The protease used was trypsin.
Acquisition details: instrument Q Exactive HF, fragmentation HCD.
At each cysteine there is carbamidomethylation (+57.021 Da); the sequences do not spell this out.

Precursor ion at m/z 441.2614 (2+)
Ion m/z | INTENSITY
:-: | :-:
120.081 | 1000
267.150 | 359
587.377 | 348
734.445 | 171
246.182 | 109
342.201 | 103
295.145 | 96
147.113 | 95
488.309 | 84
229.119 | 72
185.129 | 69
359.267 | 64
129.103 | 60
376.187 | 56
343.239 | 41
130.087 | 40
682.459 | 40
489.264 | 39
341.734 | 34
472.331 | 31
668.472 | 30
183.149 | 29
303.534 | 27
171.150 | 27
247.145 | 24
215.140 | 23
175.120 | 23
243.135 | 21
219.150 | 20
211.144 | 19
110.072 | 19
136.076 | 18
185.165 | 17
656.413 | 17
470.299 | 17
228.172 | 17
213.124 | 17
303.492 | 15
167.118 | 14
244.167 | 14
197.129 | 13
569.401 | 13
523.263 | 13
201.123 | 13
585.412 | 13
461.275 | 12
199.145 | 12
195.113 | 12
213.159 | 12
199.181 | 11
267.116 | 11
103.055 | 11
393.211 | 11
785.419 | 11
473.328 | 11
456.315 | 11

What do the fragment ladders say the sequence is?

Neutral precursor mass: 880.508 Da, from m/z 441.2614 at charge 2+.

We read the y series from the C-terminus, starting from water plus a proton (19.018):
y1 147.113: +128.095 = K
y2 246.182: +99.069 = V
y3 359.267: +113.085 = L/I
y4 488.309: +129.042 = E
y5 587.377: +99.068 = V
y6 734.445: +147.068 = F
MH+ minus the last y ion: 147.07 = F

Record: peptide FFVEIVK, matched; mass 880.506 Da, calculated. These steps cannot tell L from I.

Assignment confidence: 0.99
Peak identities: immonium F = 120.081; y1-H2O = 129.103; y1-NH3 = 130.087; y1 = 147.113; int. IV-CO = 185.165; int. VE-CO = 201.123; int. IV = 213.159; int. EI-CO = 215.140; int. FV-CO = 219.150; y2-H2O = 228.172; int. VE = 229.119; int. EI = 243.135; y2 = 246.182; int. FV = 247.145; a2 = 267.150; b2 = 295.145; int. VEI = 342.201; y3 = 359.267; int. FVE = 376.187; y4-H2O = 470.299; y4 = 488.309; y5 = 587.377; y6 = 734.445